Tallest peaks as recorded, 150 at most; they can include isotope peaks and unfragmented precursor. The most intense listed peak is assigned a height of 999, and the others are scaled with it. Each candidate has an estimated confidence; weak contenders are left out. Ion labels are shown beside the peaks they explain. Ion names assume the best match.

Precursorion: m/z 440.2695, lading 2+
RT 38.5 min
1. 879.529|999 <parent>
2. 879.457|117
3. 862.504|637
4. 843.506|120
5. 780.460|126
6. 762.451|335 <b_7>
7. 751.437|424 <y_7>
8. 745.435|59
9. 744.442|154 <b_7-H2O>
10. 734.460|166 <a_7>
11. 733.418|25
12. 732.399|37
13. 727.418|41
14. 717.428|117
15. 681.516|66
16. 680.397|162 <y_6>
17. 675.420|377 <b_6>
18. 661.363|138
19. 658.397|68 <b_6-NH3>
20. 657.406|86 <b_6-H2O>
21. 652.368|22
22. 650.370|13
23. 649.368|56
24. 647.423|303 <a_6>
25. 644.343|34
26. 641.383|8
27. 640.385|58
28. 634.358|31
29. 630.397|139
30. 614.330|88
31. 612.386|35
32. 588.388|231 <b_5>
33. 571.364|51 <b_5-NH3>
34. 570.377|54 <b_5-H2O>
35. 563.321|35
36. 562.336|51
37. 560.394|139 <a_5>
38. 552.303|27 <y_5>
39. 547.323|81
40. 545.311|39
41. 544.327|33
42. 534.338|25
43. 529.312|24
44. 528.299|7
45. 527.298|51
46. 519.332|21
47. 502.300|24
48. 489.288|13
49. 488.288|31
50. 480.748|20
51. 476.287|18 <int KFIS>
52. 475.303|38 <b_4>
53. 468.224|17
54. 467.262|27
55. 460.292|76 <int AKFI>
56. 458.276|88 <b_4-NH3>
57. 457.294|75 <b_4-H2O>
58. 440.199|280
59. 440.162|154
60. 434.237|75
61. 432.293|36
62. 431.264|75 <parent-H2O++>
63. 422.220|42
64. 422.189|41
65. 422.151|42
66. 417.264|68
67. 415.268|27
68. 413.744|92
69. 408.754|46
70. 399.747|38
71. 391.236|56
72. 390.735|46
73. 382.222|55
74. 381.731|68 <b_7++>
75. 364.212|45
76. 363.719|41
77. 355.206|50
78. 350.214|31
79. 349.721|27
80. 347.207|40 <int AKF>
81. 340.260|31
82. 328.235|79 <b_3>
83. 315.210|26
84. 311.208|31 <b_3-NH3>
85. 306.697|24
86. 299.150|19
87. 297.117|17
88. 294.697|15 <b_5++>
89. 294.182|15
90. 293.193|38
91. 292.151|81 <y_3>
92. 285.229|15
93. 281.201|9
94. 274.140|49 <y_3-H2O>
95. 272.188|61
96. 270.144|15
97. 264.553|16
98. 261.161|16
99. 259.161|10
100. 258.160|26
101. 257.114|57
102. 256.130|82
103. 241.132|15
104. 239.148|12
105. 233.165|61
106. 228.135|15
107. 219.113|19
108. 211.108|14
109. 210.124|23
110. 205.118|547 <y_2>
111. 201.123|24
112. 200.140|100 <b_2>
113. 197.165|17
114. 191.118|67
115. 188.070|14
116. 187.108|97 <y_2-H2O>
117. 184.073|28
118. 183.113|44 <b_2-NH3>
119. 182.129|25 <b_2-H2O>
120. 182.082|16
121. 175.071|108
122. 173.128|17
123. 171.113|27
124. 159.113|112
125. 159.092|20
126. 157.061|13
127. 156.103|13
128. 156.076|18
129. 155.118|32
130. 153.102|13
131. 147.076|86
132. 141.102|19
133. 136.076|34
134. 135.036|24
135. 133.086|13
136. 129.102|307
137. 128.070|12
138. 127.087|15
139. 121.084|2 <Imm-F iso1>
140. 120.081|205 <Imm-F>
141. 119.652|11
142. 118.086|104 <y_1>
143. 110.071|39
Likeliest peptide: KAKFISSV (99%)
Theoretical neutral mass: 878.5226 Da
Matched intensity: 50%
Protein: Lysine-specific demethylase 4B (KDM4B, O94953)
Protein's organism: Homo sapiens

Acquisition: The sample is from Homo sapiens. Sample details: material: primary tumor tissue (large intestine); clinical group: colorectal adenocarcinoma; extract: HLA class I peptides (W6/32 immunoprecipitation). No protease step here; the peptides were measured undigested. The peptides were measured on Orbitrap Ascend.